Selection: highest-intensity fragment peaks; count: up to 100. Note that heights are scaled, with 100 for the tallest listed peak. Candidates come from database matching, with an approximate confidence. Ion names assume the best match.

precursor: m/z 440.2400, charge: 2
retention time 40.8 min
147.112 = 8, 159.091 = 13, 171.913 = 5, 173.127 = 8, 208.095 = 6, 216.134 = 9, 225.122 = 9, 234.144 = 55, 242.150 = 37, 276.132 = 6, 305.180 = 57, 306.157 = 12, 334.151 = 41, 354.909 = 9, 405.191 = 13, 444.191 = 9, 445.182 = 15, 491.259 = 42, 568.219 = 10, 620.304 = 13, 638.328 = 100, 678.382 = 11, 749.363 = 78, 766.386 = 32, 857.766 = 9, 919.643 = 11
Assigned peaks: y1 = 147.112, immonium W = 159.091, y2-H2O = 216.134, b2-NH3 = 225.122, y2 = 234.144, b2 = 242.150, int QF = 276.132, y3 = 305.180, int FW-CO = 306.157, int FW = 334.151, int FWA = 405.191, y4 = 491.259, y5 = 638.328, y6-NH3 = 749.363, y6 = 766.386
Best match: LQFWASK, probability 99%
Modifications: none | Chemical formula: C43H62N10O10 | Calculated mass: 878.4650 Da | Precursor error: +0.5 ppm | Explained intensity: 83% | Backbone bonds with an ion: 6 of 6 | Source protein: SUPPRESSOR-OF-WHITE-APRICOT/SURP RNA-binding domain containing protein 1 (SWAP1, O49570) | Position in protein: 383-389 | Taxon: Arabidopsis thaliana | Termini: one end was not made by the enzyme

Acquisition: The sample was taken from Arabidopsis thaliana. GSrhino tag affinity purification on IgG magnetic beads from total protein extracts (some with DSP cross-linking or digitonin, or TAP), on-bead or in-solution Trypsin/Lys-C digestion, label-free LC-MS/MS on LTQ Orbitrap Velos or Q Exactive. The proteins underwent trypsin digestion.